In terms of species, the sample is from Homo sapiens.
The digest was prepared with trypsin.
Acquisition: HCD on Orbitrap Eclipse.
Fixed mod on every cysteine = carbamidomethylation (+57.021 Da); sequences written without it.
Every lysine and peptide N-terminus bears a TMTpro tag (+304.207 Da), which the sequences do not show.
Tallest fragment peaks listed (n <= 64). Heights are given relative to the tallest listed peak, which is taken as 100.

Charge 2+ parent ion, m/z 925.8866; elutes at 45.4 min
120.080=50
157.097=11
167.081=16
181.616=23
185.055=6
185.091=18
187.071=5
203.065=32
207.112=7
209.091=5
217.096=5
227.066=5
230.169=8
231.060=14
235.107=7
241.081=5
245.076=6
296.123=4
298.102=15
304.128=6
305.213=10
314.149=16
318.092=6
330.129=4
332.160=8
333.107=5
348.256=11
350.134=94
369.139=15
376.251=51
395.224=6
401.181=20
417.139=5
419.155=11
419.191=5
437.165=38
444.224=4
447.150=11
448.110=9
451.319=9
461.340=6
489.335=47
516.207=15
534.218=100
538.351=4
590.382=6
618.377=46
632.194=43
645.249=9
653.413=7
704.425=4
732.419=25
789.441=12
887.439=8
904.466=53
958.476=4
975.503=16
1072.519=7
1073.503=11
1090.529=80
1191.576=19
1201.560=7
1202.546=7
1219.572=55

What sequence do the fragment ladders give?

A neutral mass of 1849.759 Da follows from the precursor at m/z 925.8866 with charge 2+.

From a start of one proton (1.007), the b ions read from the N-terminal end:
b1 376.251: +375.244 = A with the terminal +304.21
b2 489.335: +113.084 = L/I
b3 618.377: +129.042 = E
b4 732.419: +114.042 = N
b5 789.441: +57.022 = G
b6 904.466: +115.025 = D
b7 975.503: +71.037 = A
b8 1090.529: +115.026 = D
b9 1219.572: +129.043 = E
Interval from the last b ion to the full peptide (MH+ less H2O): 613.18 = a stretch that the mass alone does not identify

Together the steps give ALENGDADE[gap 613.18], with each open stretch written as its mass. Each L may be isoleucine.

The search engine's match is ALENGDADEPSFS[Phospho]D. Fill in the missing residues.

613.18 = PSFS[Phospho]D (calculated 613.179)
Calculated mass 1849.758 Da; observed 1849.759 Da.

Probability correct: 95%
Identified fragments: 120.08 (immonium F) | 157.10 (int. PS-CO) | 167.08 (int. PS-H2O) | 185.09 (int. PS) | 187.07 (int. DA) | 203.07 (y2-H3PO4+) | 207.11 (int. SF-CO) | 217.10 (int. SF-H2O) | 227.07 (int. DE-H2O) | 235.11 (int. SF) | 245.08 (int. DE) | 305.21 (tag ion) | 314.15 (int. PSF-H2O) | 332.16 (int. PSF) | 348.26 (a1+) | 350.13 (y3-H3PO4+) | 376.25 (b1+) | 437.17 (y4-H3PO4+) | 448.11 (y3+) | 461.34 (a2+) | 489.34 (b2+) | 534.22 (y5-H3PO4+) | 590.38 (a3+) | 618.38 (b3+) | 632.19 (y5+) | 704.43 (a4+) | 732.42 (b4+) | 789.44 (b5+) | 887.44 (b6-NH3+) | 904.47 (b6+) | 958.48 (b7-NH3+) | 975.50 (b7+) | 1072.52 (b8-H2O+) | 1073.50 (b8-NH3+) | 1090.53 (b8+) | 1191.58 (a9+) | 1201.56 (b9-H2O+) | 1202.55 (b9-NH3+) | 1219.57 (b9+)